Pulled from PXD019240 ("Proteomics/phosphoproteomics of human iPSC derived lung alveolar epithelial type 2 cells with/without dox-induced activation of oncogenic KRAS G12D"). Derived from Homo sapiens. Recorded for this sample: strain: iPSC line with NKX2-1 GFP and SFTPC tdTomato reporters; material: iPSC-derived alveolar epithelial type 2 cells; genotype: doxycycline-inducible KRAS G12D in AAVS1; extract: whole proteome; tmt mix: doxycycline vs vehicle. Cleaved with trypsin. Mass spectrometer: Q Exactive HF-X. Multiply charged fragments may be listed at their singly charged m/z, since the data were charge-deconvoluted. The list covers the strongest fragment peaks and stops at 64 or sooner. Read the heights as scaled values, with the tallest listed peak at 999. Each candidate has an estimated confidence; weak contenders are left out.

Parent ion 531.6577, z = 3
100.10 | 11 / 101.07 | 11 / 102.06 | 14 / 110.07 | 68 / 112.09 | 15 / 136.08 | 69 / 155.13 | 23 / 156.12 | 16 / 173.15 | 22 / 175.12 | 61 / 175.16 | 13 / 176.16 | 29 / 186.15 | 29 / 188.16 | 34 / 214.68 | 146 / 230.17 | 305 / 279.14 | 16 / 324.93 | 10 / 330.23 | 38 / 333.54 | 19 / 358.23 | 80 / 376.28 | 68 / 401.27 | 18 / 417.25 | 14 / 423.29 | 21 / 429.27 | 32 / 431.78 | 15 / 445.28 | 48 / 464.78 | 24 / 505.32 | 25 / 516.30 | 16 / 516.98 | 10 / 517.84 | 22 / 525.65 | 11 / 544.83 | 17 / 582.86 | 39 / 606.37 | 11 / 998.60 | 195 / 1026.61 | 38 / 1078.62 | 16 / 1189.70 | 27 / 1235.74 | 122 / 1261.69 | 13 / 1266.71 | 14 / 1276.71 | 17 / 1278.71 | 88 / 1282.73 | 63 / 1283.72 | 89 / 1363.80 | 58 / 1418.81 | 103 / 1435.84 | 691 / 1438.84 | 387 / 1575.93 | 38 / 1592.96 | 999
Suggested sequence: (tmt)-QASK(tmt)NTEK(tmt)
Certainty: very likely
Lower-ranked matches: none
Precursor error: +0.7 ppm
Backbone bonds with an ion: 6 of 7
Observed mass: 1591.951 Da
Residues the ladder does not order: K4-N5
Identified fragments: {"1592.96": "precursor", "230.17": "whole tag", "1235.74": "y7", "358.23": "b1", "376.28": "y1", "582.86": "y6^2+", "330.23": "a1", "429.27": "b2", "505.32": "y2", "401.27": "a2", "544.83": "b6^2+", "516.30": "b3", "102.06": "immonium E", "606.37": "y3", "525.65": "precursor-H2O^3+", "101.07": "immonium Q"}